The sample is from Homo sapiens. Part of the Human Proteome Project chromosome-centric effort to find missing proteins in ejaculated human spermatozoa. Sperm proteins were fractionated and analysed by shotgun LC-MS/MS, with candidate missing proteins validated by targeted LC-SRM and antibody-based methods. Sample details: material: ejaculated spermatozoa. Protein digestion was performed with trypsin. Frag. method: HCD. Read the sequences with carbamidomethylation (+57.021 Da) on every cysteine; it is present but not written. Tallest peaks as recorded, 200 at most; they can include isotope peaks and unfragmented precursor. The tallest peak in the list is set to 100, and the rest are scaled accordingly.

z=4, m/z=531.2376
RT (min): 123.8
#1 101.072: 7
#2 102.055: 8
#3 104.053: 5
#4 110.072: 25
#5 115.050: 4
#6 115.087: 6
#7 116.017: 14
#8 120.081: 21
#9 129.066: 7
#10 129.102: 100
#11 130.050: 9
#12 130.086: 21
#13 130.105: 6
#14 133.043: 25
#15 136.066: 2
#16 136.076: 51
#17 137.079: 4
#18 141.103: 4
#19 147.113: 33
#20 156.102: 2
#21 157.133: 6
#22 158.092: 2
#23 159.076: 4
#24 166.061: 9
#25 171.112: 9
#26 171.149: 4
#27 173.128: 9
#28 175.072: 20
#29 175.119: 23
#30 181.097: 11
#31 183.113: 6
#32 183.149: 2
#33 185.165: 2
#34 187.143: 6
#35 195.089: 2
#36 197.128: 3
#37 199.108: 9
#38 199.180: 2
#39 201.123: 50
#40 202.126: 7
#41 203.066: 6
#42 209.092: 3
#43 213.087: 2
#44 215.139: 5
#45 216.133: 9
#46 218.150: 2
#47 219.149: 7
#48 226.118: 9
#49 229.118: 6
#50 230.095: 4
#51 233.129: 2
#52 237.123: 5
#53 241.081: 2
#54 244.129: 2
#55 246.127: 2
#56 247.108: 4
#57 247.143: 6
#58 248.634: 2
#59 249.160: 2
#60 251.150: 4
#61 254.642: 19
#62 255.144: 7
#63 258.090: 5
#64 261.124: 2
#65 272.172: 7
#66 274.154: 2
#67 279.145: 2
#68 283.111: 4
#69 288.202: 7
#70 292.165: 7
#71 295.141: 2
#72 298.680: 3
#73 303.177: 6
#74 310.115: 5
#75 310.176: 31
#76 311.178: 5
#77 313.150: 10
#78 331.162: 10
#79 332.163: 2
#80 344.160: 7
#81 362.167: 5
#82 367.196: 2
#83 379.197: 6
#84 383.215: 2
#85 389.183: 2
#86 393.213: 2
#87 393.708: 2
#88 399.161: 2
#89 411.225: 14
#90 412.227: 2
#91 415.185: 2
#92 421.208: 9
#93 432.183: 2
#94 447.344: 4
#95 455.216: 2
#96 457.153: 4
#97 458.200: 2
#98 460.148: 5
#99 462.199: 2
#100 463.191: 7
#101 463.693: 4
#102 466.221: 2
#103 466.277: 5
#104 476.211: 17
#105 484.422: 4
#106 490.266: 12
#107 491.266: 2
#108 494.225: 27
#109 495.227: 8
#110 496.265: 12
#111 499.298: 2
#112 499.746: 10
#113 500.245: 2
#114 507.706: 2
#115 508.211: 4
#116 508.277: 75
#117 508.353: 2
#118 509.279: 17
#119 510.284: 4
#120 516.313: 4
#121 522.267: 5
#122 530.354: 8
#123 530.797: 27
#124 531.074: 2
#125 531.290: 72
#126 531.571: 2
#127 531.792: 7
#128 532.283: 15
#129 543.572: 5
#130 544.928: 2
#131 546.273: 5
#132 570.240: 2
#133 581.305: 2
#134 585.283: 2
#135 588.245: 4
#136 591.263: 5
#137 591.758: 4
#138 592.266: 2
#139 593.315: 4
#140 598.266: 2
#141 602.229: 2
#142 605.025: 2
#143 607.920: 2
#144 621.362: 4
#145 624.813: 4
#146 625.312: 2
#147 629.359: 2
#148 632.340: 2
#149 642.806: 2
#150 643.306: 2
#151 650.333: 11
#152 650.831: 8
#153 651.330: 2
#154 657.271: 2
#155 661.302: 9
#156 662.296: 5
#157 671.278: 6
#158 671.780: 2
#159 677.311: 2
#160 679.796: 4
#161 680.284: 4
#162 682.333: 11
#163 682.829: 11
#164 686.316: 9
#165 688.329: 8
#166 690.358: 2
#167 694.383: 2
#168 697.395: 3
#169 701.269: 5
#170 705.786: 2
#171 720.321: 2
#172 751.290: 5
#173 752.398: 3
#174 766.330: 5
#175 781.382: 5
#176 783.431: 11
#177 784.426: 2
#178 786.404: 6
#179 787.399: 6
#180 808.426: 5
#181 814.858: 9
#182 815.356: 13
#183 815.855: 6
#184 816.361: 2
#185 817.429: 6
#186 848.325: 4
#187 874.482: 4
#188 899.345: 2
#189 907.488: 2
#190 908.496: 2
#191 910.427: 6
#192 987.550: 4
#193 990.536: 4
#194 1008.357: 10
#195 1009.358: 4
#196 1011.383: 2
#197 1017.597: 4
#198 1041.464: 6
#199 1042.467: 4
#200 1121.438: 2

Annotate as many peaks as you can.
mz,ion
102.055,immonium E
104.053,immonium M
129.102,y1-H2O
130.086,y1-NH3
130.105,y1-H2O iso1
133.043,immonium C(cam)
136.076,immonium Y
137.079,immonium Y iso1
147.113,y1
175.072,a2
203.066,b2
246.127,y4-NH3++
254.642,y4++
255.144,y4++ iso1
292.165,y2-H2O
310.176,y2
311.178,y2 iso1
313.150,b3-H2O
331.162,b3
332.163,b3 iso1
379.197,int(SKY)
389.183,int(KME)
393.213,y3-H2O
411.225,y3
412.227,y3 iso1
460.148,int(PCSD)
462.199,int(SDKM)
476.211,b4-H2O
490.266,y4-H2O
491.266,y4-H2O iso1
494.225,b4
495.227,b4 iso1
508.277,y4
509.279,y4 iso1
510.284,y4 iso2
543.572,y13+++
585.283,y9++
588.245,int(PCSDK)
621.362,y5
642.806,y10++
643.306,y10++ iso1
671.278,b11++
671.780,b11++ iso1
677.311,y11-H2O++
686.316,y11++
751.290,b12++
766.330,y12++
781.382,y6
814.858,y13++
815.356,y13++ iso1
815.855,y13++ iso2
816.361,y13++ iso3
910.427,y7
1041.464,y8
1042.467,y8 iso1

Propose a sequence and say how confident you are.
#1 DSKYPCSDKMECLPTYK | high

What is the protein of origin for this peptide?
Stabilizer of axonemal microtubules 1 (SAXO1, Q8IYX7), residues 124 to 140.

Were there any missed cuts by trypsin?
2, after K3 and K9.